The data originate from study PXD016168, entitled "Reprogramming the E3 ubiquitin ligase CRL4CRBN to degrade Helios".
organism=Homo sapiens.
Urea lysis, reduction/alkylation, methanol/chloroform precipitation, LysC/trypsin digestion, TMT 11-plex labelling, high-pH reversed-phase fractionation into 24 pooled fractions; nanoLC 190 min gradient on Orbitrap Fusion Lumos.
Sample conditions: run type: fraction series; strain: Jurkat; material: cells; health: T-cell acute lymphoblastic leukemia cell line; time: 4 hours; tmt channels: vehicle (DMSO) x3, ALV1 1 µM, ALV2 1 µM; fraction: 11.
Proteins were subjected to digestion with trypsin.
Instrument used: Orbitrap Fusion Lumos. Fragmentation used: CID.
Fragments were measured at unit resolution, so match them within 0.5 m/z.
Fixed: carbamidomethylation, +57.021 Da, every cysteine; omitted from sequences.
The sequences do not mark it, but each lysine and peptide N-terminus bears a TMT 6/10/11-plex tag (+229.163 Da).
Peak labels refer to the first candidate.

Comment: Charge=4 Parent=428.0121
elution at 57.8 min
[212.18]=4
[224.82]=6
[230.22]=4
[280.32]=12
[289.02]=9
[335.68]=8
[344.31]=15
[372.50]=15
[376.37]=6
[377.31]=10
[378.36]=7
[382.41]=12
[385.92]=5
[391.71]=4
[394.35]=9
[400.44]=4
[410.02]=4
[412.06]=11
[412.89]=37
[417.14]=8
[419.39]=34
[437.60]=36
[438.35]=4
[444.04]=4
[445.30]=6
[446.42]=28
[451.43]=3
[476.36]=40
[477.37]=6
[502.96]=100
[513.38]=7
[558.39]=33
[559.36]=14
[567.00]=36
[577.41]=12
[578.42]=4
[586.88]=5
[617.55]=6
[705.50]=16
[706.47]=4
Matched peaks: {"y_1": 376.37, "y_2": 513.38, "y_4^2": 382.41, "y_5^2": 446.42, "y_6^2": 502.96, "y_6^3": 335.68, "y_7^2": 567.00, "y_8^2": 617.55, "y_8^3": 412.06, "b_1": 377.31, "b_2": 476.36, "b_3": 577.41, "b_4": 705.50, "b_5^2": 410.02, "b_2+i": 477.37, "b_3+i": 578.42, "b_4+i": 706.47}
Hits:
1) FVTQIQHIHK (0.99)
Mods: only the fixed ones; Chemical formula: C74[13C]8H131N19[15N]2O18; Precursor error: +0.2 ppm; Bonds covered: 8 of 9; Protein match: Protein Jumonji (JARID2, Q92833); Protein's organism: Homo sapiens; Precursor neutral mass: 1708.019 Da